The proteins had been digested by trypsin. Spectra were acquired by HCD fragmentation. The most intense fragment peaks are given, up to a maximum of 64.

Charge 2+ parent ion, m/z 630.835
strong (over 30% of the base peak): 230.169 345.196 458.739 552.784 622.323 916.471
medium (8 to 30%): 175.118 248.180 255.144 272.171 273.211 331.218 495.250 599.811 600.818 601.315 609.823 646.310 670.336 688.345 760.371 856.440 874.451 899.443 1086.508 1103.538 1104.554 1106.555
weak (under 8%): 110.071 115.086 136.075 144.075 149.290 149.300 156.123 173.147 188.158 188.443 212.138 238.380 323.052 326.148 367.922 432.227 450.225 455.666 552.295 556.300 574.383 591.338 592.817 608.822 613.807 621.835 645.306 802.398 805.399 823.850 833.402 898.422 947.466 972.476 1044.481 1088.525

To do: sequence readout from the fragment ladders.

Neutral precursor mass: 1259.655 Da, from m/z 630.835 at charge 2+.

y series, C-terminal end first, starting from the mass of water plus a proton (19.018):
y1 175.118: +156.100 = R
y2 272.171: +97.053 = P
y4 591.338: +319.167 = tentatively R + Y, order unknown
y ion 916.471: +325.133 = a stretch that the mass alone does not identify
Taking the last y ion from MH+ leaves 344.19 = D with the terminal +229.16

b ladder, starting at 1.007 for a proton, read from the N-terminus:
b1 345.196: +344.189 = D with the terminal +229.16
b3 556.300: +211.104 = tentatively N + P, order unknown
b4 670.336: +114.036 = N
b5 833.402: +163.066 = Y
What remains between the final b ion and the whole peptide (MH+, less water)? 409.25 = a stretch that the mass alone does not identify

Joining the ladders at b 833.402 and y 272.171: 156.10 = R

Putting the steps together: (+229.16)-D[gap 211.104]NYRPR. This is not a full sequence.

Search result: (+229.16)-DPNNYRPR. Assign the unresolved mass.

PN accounts for the 211.104 gap (calc. 211.096).
The whole peptide comes to 1259.657 Da, against 1259.655 measured.

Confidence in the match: probable
Fragment ions: y1 at 175.12, y2 at 272.17, y4 at 591.34, y7 at 916.47, y7 2+ at 458.74, b1 at 345.20, b3 at 556.30, b4 at 670.34, b5 at 833.40, b6 2+ at 495.25, y2-NH3 at 255.14, y5-NH3 at 688.35, y6-NH3 at 802.40, y7-NH3 at 899.44, y7-NH3 2+ at 450.23, b6-NH3 at 972.48, a5 at 805.40, prec-H2O 2+ at 621.84, prec-NH3 2+ at 622.32, int(PNNYR) at 645.31, immonium Y at 136.08, tag ion at 230.17